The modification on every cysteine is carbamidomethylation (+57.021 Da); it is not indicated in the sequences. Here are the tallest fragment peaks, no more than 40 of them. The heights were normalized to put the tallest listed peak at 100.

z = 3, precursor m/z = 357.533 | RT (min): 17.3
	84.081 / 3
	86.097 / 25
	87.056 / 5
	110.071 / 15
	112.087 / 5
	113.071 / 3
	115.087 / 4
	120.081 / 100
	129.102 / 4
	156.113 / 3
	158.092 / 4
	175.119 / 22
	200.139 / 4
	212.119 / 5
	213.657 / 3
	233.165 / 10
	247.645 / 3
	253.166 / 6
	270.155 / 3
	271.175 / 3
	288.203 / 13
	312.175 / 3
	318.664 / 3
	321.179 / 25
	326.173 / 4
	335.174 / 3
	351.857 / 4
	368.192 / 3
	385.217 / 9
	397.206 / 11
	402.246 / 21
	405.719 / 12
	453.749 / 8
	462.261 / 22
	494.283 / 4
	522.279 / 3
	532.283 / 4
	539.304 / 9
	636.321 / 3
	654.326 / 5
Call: FIRDHNLR
Assignment confidence: 99%
Elemental formula: C47H75N17O12
Share of listed intensity explained: 82%
Cleavages seen: 7 of 7
Order not fixed by the main ion series: none
Fragment assignments: 86.10 immonium L/I; 87.06 immonium N; 110.07 immonium H; 112.09 immonium R-NH3; 120.08 immonium F; 158.09 y1-NH3; 175.12 y1; 233.17 a2; 270.16 y4(2+); 271.18 y2-NH3; 288.20 y2; 318.66 y5-H2O(2+); 326.17 b5-H2O(2+); 335.17 b5(2+); 351.86 parent-NH3(3+); 385.22 y3-NH3; 397.21 y6-NH3(2+); 402.25 y3; 405.72 y6(2+); 453.75 y7-NH3(2+); 462.26 y7(2+); 522.28 y4-NH3; 532.28 b4; 539.30 y4; 636.32 y5-H2O; 654.33 y5

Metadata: Source organism: Dreissena polymorpha. Enzymatic digestion was performed using trypsin. Measured on Q Exactive HF.